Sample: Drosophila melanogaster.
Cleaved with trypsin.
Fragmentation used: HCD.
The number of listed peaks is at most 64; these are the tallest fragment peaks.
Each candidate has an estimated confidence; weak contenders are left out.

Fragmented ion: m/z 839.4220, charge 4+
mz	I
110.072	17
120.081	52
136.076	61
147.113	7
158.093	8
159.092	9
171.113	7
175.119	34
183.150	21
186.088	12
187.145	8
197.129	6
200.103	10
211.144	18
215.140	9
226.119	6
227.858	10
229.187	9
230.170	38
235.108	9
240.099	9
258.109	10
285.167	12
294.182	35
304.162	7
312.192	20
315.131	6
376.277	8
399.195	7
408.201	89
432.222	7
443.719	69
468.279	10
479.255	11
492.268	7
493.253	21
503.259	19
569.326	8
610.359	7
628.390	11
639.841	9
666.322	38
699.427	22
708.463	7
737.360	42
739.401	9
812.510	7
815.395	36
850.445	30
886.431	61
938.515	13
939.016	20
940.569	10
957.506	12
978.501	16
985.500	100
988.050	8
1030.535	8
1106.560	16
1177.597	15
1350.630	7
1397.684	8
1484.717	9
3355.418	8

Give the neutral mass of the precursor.
(m/z − 1.00728) × 4 = 3353.659 Da.

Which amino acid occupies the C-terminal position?
It is arginine (R).

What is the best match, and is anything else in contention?
* [+229.1629]-THTMDAVPLTLGQEFSGYAQQLAYAQER | 99%

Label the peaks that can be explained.
110.072 is imm(H); 120.081 is imm(F); 136.076 is imm(Y); 158.093 is y1-NH3; 171.113 is int. AV; 175.119 is y1; 183.150 is int. PL-CO; 186.088 is int. GQ; 187.145 is int. LT-CO; 197.129 is int. VP; 200.103 is int. AQ; 211.144 is int. PL; 215.140 is int. LT; 230.170 is tag ion; 235.108 is int. FS; 240.099 is int. QE-H2O; 258.109 is int. QE; 285.167 is b3++; 294.182 is int. PLT-H2O; 304.162 is y2; 312.192 is int. PLT; 315.131 is int. GQE; 399.195 is b5-H2O++; 408.201 is b5++; 432.222 is y3; 443.719 is b6++; 468.279 is b2; 493.253 is b7++; 503.259 is y4; 569.326 is b3; 610.359 is int. PLTLGQ; 639.841 is b10-H2O++; 666.322 is y5; 737.360 is y6; 815.395 is b5; 850.445 is y7; 886.431 is b6; 957.506 is a7; 978.501 is y8; 985.500 is b7; 1106.560 is y9; 1177.597 is y10; 1397.684 is y12; 1484.717 is y13